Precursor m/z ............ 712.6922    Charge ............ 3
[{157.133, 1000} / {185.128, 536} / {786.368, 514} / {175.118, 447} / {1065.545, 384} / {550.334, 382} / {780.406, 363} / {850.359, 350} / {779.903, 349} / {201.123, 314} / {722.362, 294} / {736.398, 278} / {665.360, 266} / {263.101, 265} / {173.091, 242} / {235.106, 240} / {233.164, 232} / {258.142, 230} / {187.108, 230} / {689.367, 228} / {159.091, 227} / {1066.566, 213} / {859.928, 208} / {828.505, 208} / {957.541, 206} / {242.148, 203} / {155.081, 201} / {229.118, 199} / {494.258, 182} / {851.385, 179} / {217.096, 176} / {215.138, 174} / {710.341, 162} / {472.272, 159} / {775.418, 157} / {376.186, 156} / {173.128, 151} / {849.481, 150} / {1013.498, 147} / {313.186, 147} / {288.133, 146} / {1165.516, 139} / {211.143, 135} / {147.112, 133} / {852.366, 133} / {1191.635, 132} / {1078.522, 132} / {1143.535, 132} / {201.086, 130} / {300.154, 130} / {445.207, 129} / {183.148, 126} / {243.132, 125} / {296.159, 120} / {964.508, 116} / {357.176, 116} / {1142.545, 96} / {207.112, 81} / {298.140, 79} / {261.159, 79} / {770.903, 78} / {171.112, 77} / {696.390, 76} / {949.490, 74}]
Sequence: ALFDLSVAIENLPM(ox)HFM(ox)R [weak, 60%]; other [weak, 40%]
Measured neutral mass: 2135.055 Da
Peak annotations: 157.133 is a2, 175.118 is y1, 185.128 is b2, 786.368 is y6-CH4SO, 850.359 is y6, 1013.498 is y8-CH4SO, 1142.545 is y9-CH4SO

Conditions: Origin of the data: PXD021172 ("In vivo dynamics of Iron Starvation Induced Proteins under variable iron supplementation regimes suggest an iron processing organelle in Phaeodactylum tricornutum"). Organism of origin: Phaeodactylum tricornutum. Experimental condition: material: cells. Peptides were generated by digestion with trypsin. The peptides were measured on Q Exactive Plus.